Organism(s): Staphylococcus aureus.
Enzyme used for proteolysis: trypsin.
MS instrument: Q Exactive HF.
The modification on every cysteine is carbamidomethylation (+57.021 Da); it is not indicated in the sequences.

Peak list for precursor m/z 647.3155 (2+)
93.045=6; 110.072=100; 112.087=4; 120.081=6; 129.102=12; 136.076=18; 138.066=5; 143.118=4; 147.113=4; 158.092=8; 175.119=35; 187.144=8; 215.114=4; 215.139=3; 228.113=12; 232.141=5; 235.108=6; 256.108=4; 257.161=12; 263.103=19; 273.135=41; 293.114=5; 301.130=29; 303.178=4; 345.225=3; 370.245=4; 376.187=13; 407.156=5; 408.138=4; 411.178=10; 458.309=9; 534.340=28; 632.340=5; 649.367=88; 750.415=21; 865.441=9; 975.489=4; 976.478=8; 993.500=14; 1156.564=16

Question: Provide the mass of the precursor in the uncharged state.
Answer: The value is 1292.616 Da, the product of (m/z − 1.00728) and 2.

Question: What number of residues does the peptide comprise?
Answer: 10 residues long.

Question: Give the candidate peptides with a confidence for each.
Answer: {"HYQDYELIGR": "confident, 99%"}

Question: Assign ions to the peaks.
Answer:
110.072: immonium H
273.135: a_2
175.119: y_1
301.130: b_2
750.415: y_6
136.076: immonium Y
1156.564: y_9
993.500: y_8
411.178: b_3-H2O
458.309: y_4
865.441: y_7
158.092: y_1-NH3
976.478: y_8-NH3
232.141: y_2
407.156: internal YQD
293.114: internal YE
112.087: immonium R-NH3
408.138: internal DYE
215.114: y_2-NH3
975.489: y_8-H2O
345.225: y_3

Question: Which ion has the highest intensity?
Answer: At m/z 110.072: immonium H, corresponding to the immonium ion of histidine.

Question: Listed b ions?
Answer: b2.

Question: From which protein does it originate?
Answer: Pyridoxal 5'-phosphate synthase subunit PdxS (pdxS, P60797), residues 258 to 267.

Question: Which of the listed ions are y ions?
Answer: y1, y2, y3, y4, y6, y7, y8 and y9.